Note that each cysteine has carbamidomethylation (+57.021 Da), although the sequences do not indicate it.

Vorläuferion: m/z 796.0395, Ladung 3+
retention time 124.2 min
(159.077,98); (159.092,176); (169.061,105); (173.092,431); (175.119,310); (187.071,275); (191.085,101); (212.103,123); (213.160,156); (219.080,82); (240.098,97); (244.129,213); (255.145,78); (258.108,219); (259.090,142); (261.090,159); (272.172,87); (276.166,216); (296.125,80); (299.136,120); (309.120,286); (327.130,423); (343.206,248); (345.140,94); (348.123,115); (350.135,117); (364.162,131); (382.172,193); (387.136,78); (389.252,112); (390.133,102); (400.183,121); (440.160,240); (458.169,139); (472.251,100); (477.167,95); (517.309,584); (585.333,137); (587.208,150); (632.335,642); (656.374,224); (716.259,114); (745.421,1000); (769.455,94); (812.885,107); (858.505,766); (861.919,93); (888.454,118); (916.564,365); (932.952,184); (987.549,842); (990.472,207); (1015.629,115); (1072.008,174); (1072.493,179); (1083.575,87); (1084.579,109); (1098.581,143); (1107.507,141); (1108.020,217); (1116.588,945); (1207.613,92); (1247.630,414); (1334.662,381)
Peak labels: 175.119 y1 +R, 272.172 y2 +P, 343.206 y3 +A, 472.251 y4 +E, 585.333 y5 +L, 656.374 y6 +A, 769.455 y7 +L, 861.919 y15++, 932.952 y17++ +AA, 990.472 y18++ +D, 1072.008 y19++ +Y, 1107.507 y20++ +A, 173.092 b2 +TA, 244.129 b3 +A, 255.145 y2-NH3, 159.092 Imm-W
Proposed peptide: TAAYDAAVSNWMADQLALEAPR with a sodium ion in place of a proton (+21.982 Da) (unlocalised)
Chance of being right: 0.90
Protein match: Bifunctional purine biosynthesis protein PurH (purH, Q5LN38) | Protein positions: 184-205 | Species: Ruegeria pomeroyi

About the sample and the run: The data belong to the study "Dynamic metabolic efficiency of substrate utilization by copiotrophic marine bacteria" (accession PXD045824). Species listed for the study: Alteromonas macleodii and Ruegeria pomeroyi DSS-3. Recorded for this sample: strain: DSS-3; material: cells; medium: acetate. Proteolytic enzyme: trypsin. Instrument = Orbitrap Fusion.